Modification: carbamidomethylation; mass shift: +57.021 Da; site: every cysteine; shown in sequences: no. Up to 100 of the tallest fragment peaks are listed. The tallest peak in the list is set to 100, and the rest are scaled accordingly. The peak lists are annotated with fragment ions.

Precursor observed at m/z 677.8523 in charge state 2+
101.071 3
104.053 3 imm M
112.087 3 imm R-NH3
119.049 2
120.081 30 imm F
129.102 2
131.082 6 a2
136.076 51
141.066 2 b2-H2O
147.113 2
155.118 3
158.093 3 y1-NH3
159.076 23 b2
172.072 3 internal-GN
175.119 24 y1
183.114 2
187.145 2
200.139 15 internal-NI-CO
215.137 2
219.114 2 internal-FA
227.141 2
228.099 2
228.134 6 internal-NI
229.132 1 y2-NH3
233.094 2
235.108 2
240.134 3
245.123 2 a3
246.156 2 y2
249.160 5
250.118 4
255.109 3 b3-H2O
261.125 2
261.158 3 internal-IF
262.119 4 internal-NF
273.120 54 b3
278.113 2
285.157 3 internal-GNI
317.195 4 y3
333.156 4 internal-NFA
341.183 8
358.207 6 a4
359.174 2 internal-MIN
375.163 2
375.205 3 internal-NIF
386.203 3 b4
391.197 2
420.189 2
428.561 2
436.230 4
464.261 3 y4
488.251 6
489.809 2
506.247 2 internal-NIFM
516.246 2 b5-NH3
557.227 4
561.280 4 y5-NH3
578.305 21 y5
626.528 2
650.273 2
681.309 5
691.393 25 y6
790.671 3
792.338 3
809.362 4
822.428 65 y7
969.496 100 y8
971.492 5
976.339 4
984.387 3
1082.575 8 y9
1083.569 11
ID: TGNIFMINFAAR
Assignment confidence: firm
Runners-up: none in contention
PTMs: none | Error: +2.7 ppm | Matched intensity: 73% | Protein: Lipoprotein (TPE_1550, S5ZUZ7) | Protein positions: 198-209 | Neutral mass: 1353.690 Da | Order taken from the database: T1-G2

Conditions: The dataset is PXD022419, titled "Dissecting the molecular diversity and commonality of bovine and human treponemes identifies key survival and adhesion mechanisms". Sample details: organism: Treponema pedis; material: cell pellet. Proteins were digested with trypsin. The measurements were made on Q Exactive.